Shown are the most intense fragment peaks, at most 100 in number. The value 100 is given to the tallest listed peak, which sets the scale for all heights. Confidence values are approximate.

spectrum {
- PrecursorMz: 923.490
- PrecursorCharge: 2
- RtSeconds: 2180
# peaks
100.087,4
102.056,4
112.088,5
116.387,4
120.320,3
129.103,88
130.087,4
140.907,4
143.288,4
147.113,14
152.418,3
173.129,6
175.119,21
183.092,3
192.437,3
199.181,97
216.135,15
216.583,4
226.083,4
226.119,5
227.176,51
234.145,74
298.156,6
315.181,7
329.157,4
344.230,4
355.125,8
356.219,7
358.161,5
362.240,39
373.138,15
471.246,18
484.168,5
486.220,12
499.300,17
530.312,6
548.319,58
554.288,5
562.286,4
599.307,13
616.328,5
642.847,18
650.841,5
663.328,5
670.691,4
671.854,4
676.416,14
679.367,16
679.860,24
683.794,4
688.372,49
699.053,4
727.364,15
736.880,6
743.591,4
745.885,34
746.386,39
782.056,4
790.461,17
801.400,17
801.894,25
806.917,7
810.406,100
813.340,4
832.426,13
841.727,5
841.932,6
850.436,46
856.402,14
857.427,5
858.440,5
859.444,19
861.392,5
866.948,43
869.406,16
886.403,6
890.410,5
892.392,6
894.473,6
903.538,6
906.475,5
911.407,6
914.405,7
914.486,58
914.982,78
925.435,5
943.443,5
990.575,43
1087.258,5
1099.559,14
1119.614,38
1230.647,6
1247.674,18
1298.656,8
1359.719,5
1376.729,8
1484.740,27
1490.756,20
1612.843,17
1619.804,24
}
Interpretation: IIEDQQESLNKWKSK (confidence 99%)
Molecular formula: C81H132N22O27 | Calculated mass: 1844.9632 Da | Intensity explained: 82% | Source protein: Lupus La protein (SSB, P05455) | Position in protein: 318-332 | Order taken from the database: none
Matched peaks:
ion	m/z
imm. E	102.056
y1-H2O	129.103
y1-NH3	130.087
y1	147.113
a2	199.181
y2-H2O	216.135
b2	227.176
y2	234.145
int(KW)	315.181
y3-H2O	344.230
int(EDQ-H2O)	355.125
b3	356.219
int(IED)	358.161
y3	362.240
int(EDQ)	373.138
b4	471.246
int(IEDQ)	486.220
y4-H2O	530.312
y4	548.319
b5	599.307
y5	676.416
y11-H2O++	679.367
y11-NH3++	679.860
y11++	688.372
b6	727.364
y12-H2O++	736.880
y12++	745.885
y12++ 13C	746.386
y6	790.461
y13-H2O++	801.400
y13-NH3++	801.894
b13++	806.917
y13++	810.406
b14-NH3++	841.932
b14++	850.436
b7	856.402
y14-NH3++	858.440
y14++	866.948
y7	903.538
prec-H2O++	914.486
prec-NH3++	914.982
b8-H2O	925.435
b8	943.443
y8	990.575
y9	1119.614
y10-NH3	1230.647
y10	1247.674
b11	1298.656
b12	1484.740
y12	1490.756
b13	1612.843
y13	1619.804

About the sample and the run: Biological source: Homo sapiens. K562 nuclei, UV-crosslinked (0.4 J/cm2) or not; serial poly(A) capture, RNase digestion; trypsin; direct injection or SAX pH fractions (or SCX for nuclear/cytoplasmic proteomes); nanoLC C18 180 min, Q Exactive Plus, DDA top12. Recorded for this sample: strain: K562; material: cytoplasmic fraction; extract: total protein; method: nanoLC-MS/MS Q Exactive Plus, data-dependent. The peptides result from digestion with trypsin. Fragmentation used: HCD.